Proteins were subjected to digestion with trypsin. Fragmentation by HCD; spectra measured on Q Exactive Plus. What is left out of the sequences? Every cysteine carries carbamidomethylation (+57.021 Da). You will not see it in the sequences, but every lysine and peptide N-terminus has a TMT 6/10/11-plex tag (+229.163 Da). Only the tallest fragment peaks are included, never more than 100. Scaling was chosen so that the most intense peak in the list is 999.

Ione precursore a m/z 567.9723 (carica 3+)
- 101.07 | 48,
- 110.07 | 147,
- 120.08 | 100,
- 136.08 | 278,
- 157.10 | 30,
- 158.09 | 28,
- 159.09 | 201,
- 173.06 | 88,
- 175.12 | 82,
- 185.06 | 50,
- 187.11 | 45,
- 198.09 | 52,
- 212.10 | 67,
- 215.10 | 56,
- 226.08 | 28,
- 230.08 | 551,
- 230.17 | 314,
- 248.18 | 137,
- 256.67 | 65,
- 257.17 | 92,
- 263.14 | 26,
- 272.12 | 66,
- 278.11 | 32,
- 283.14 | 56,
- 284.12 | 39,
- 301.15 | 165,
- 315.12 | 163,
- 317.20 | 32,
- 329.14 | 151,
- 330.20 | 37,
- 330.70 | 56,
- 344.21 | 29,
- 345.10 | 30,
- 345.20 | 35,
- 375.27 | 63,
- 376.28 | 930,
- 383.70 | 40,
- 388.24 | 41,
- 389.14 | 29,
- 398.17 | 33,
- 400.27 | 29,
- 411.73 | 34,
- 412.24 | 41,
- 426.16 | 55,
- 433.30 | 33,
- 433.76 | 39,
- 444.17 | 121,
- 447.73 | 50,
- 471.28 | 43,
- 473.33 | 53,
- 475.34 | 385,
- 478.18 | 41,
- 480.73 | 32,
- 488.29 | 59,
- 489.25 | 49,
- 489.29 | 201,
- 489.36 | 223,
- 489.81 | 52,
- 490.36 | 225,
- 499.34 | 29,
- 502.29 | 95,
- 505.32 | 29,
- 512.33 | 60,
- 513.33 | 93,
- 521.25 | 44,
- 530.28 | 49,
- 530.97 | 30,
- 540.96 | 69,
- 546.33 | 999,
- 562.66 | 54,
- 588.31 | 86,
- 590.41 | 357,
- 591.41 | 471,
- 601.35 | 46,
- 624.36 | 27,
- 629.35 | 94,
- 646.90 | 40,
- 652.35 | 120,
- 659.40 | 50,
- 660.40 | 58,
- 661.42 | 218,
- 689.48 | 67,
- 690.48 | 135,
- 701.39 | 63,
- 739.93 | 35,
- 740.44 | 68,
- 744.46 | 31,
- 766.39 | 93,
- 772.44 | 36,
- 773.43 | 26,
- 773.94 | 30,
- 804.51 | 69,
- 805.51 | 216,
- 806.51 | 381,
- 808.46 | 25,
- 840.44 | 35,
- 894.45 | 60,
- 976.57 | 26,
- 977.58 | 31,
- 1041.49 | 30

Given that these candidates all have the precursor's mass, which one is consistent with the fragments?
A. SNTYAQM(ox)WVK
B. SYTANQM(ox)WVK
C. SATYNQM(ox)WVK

The answer is C, SATYNQM(ox)WVK.

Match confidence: 0.99
Peaks accounted for: y1 (376.28), y2 (475.34), cleaved tag (230.17), imm(Y) (136.08), y3 (661.42), b3 (489.29), imm(W) (159.09), b4 (652.35), b5 (766.39), b6 (894.45), imm(Q) (101.07), b3-H2O (471.28), b2 (388.24), b1 (317.20), y4-CH4SO (744.46), b7 (1041.49), a4 (624.36), y4 (808.46)